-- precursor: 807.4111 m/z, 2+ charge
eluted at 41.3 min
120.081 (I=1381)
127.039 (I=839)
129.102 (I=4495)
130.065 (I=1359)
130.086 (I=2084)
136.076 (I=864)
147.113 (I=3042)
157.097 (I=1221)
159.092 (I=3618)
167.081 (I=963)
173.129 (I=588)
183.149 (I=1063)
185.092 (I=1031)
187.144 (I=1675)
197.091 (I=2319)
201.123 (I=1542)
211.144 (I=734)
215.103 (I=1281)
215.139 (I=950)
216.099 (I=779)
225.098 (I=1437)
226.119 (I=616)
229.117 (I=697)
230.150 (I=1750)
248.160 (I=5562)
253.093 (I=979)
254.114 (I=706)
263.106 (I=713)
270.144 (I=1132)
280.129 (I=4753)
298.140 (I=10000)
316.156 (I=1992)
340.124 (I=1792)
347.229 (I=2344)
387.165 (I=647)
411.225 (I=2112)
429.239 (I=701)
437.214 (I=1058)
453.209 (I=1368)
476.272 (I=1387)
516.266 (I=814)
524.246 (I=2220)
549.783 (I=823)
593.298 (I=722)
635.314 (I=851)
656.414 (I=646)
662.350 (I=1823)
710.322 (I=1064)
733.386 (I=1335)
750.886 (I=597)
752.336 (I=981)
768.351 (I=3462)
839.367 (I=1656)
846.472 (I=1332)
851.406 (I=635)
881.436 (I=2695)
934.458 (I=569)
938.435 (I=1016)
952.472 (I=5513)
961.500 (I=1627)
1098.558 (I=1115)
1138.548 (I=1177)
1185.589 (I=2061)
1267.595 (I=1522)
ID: [Acetyl]-ATTISHDLAWEVTK 0.99
Modified residues: acetylation on the N-terminus
Calculated monoisotopic mass: 1612.8097 Da
Mass error: -1.3 ppm
Backbone bonds with an ion: 12 of 13
Protein match: Ribosomal protein L28e (AA0117_g4169, A0A177DIL3)
Position in protein: 2-15
Observed mass: 1612.808 Da
Residues whose order the peaks leave open: T3-I4
Explained peaks: 129.102 = y1-H2O; 130.086 = y1-NH3; 147.113 = y1; 159.092 = imm. W; 173.129 = IS-CO internal; 187.144 = TI-CO internal; 197.091 = b2-H2O; 201.123 = IS internal; 215.103 = b2; 215.139 = TI internal; 225.098 = SH internal; 229.117 = DL internal; 230.150 = y2-H2O; 248.160 = y2; 253.093 = HD internal; 298.140 = b3-H2O; 340.124 = SHD internal; 347.229 = y3; 387.165 = AWE internal; 411.225 = b4-H2O; 429.239 = b4; 437.214 = HDLA internal; 453.209 = ISHD internal; 476.272 = y4; 516.266 = b5; 549.783 = y9++; 593.298 = y10++; 635.314 = b6-H2O; 662.350 = y5; 733.386 = y6; 750.886 = y13++; 768.351 = b7; 846.472 = y7; 881.436 = b8; 934.458 = b9-H2O; 952.472 = b9; 961.500 = y8; 1098.558 = y9; 1138.548 = b10; 1185.589 = y10; 1267.595 = b11

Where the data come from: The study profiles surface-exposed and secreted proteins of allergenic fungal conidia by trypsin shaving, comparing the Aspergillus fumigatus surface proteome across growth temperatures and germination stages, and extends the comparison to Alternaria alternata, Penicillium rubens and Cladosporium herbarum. Experimental condition: organism: Alternaria alternata; material: resting conidia. Digest: trypsin. These spectra were measured on Q Exactive.